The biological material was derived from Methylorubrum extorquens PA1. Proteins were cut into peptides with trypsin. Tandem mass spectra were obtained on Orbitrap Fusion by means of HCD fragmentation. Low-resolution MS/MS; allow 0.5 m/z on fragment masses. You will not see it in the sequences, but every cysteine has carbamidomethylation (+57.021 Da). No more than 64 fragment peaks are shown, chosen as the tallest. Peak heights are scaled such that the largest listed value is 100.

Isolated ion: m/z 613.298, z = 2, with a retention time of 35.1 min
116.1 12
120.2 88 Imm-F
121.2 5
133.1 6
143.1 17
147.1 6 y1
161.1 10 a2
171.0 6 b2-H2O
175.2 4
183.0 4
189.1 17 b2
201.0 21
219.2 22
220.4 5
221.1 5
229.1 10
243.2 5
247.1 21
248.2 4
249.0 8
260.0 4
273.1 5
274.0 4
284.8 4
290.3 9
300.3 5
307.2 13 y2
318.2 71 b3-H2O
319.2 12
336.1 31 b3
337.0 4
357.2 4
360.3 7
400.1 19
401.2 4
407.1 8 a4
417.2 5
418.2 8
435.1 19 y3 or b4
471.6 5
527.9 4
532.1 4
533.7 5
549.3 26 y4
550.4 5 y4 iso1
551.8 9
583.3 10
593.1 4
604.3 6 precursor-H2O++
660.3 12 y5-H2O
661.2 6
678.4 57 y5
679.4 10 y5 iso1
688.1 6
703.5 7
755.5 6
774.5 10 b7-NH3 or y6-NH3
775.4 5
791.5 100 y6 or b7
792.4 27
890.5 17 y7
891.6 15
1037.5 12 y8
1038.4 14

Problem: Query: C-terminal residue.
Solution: K (lysine).

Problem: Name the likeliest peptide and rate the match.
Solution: STFVIENQCK - 99%

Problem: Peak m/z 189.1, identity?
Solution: You are looking at b2 at m/z 189.1, which corresponds to the first 2 residues (ST), charge 1+.

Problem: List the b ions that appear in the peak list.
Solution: b2 and b3.

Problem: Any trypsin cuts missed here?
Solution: Zero missed sites.

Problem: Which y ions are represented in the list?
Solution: y1, y2, y4, y5, y7 and y8.